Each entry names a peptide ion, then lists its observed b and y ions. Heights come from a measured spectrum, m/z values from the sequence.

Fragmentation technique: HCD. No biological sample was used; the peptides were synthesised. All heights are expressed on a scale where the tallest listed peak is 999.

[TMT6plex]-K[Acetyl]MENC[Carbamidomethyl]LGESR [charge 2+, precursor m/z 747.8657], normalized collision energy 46
175.119, Intensität 380 <y1>
262.151, Intensität 529 <y2>
400.276, Intensität 999 <b1>
448.215, Intensität 90 <y4>
467.720, Intensität 70 <b5++>
531.316, Intensität 240 <b2>
561.299, Intensität 70 <y5>
660.359, Intensität 180 <b3>
721.330, Intensität 40 <y6>
774.402, Intensität 220 <b4>
835.373, Intensität 80 <y7>
934.432, Intensität 60 <b5>
964.415, Intensität 40 <y8>
1095.456, Intensität 60 <y9>

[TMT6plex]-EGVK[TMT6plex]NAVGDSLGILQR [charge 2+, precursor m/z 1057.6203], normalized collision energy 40
175.119, Intensität 350 <y1>
303.178, Intensität 80 <y2>
359.213, Intensität 180 <b1>
416.234, Intensität 130 <b2>
515.303, Intensität 130 <b3>
586.367, Intensität 80 <y5>
664.882, Intensität 220 <b9++>
699.451, Intensität 100 <y6>
708.398, Intensität 160 <b10++>
764.940, Intensität 100 <b11++>
786.483, Intensität 999 <y7>
793.451, Intensität 330 <b12++>
800.473, Intensität 40 <y13++>
850.007, Intensität 60 <y14++>
872.561, Intensität 120 <b4>
878.518, Intensität 90 <y15++>
901.510, Intensität 60 <y8>
958.532, Intensität 100 <y9>
970.565, Intensität 70 <b15++>
986.604, Intensität 200 <b5>
1128.637, Intensität 100 <y11>
1156.709, Intensität 80 <b7>
1242.680, Intensität 80 <y12>
1328.757, Intensität 180 <b9>
1599.938, Intensität 60 <y13>
1699.006, Intensität 30 <y14>
1756.028, Intensität 40 <y15>

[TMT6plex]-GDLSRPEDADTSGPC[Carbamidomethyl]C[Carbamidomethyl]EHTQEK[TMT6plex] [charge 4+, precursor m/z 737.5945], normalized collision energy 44
287.192, Intensität 50 <b1>
376.276, Intensität 699 <y1>
379.722, Intensität 100 <b5++>
402.219, Intensität 569 <b2>
492.769, Intensität 150 <b7++>
505.318, Intensität 370 <y2>
515.303, Intensität 270 <b3>
550.283, Intensität 639 <b8++>
585.801, Intensität 160 <b9++>
602.335, Intensität 140 <b4>
633.377, Intensität 430 <y3>
643.315, Intensität 999 <b10++>
693.839, Intensität 140 <b11++>
734.425, Intensität 529 <y4>
737.355, Intensität 529 <b12++>
758.436, Intensität 90 <b5>
765.865, Intensität 629 <b13++>
871.484, Intensität 170 <y5>
894.407, Intensität 110 <b15++>
1099.558, Intensität 90 <b8>
1285.622, Intensität 130 <b10>

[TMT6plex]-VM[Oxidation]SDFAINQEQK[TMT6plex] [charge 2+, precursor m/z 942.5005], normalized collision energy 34
329.239, Intensität 999 <b1>
376.276, Intensität 819 <y1>
476.274, Intensität 180 <b2>
504.334, Intensität 679 <y2>
633.377, Intensität 350 <y3>
678.333, Intensität 500 <b4>
761.435, Intensität 420 <y4>
825.401, Intensität 200 <b5>
875.478, Intensität 769 <y5>
896.439, Intensität 380 <b6>
988.562, Intensität 410 <y6>
1009.523, Intensität 210 <b7>
1059.600, Intensität 440 <y7>
1123.566, Intensität 100 <b8>
1206.668, Intensität 669 <y8>
1251.624, Intensität 110 <b9>
1321.695, Intensität 240 <y9>
1380.667, Intensität 110 <b10>
1408.727, Intensität 270 <y10>

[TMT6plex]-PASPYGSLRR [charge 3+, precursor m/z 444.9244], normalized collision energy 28
166.114, Intensität 20 <y2++>
175.119, Intensität 549 <y1>
222.656, Intensität 40 <y3++>
266.172, Intensität 70 <y4++>
294.682, Intensität 120 <y5++>
331.220, Intensität 40 <y2>
398.260, Intensität 180 <b2>
424.741, Intensität 250 <y7++>
444.304, Intensität 100 <y3>
468.257, Intensität 80 <y8++>
485.292, Intensität 999 <b3>
503.775, Intensität 40 <y9++>
531.336, Intensität 40 <y4>
579.827, Intensität 579 <b9++>
745.408, Intensität 50 <b5>
751.421, Intensität 50 <y6>
802.430, Intensität 30 <b6>

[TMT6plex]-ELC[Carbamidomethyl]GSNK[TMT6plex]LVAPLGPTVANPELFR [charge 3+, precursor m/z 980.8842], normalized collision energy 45
175.119, Intensität 529 <y1>
322.187, Intensität 120 <y2>
359.213, Intensität 999 <b1>
435.271, Intensität 310 <y3>
472.297, Intensität 420 <b2>
564.314, Intensität 30 <y4>
624.345, Intensität 799 <b7++>
632.328, Intensität 210 <b3>
661.367, Intensität 370 <y5>
680.887, Intensität 569 <b8++>
689.349, Intensität 150 <b4>
730.421, Intensität 370 <b9++>
765.939, Intensität 280 <b10++>
775.410, Intensität 150 <y6>
776.381, Intensität 290 <b5>
846.447, Intensität 210 <y7>
871.008, Intensität 40 <b12++>
890.424, Intensität 340 <b6>
899.518, Intensität 80 <b13++>
945.515, Intensität 110 <y8>
1046.563, Intensität 70 <y9>
1143.616, Intensität 160 <y10>
1200.637, Intensität 270 <y11>
1247.682, Intensität 110 <b7>
1313.721, Intensität 100 <y12>
1360.766, Intensität 60 <b8>
1410.774, Intensität 300 <y13>
1481.811, Intensität 140 <y14>
1530.871, Intensität 30 <b10>
1580.880, Intensität 70 <y15>
1693.964, Intensität 30 <y16>

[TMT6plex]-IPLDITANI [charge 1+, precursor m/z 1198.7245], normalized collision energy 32
246.145, Intensität 30 <y2>
343.254, Intensität 999 <b1>
418.230, Intensität 10 <y4>
440.307, Intensität 60 <b2>
531.314, Intensität 10 <y5>
553.391, Intensität 130 <b3>
668.418, Intensität 929 <b4>
781.502, Intensität 250 <b5>
856.477, Intensität 180 <y8>
882.550, Intensität 220 <b6>
953.587, Intensität 150 <b7>
1067.630, Intensität 100 <b8>

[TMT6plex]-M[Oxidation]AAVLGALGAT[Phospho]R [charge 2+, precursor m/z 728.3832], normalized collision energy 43
175.119, Intensität 999 <y1>
377.206, Intensität 110 <b1>
448.243, Intensität 110 <b2>
519.280, Intensität 180 <b3>
618.348, Intensität 130 <b4>
731.432, Intensität 70 <b5>
788.454, Intensität 90 <b6>
859.491, Intensität 70 <b7>

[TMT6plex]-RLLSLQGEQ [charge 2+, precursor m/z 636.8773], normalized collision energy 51
147.076, Intensität 999 <y1>
350.239, Intensität 318 <b4++>
386.271, Intensität 818 <b1>
406.781, Intensität 45 <b5++>
470.811, Intensität 91 <b6++>
499.355, Intensität 182 <b2>
612.439, Intensität 272 <b3>
699.471, Intensität 409 <b4>
812.556, Intensität 182 <b5>
940.614, Intensität 68 <b6>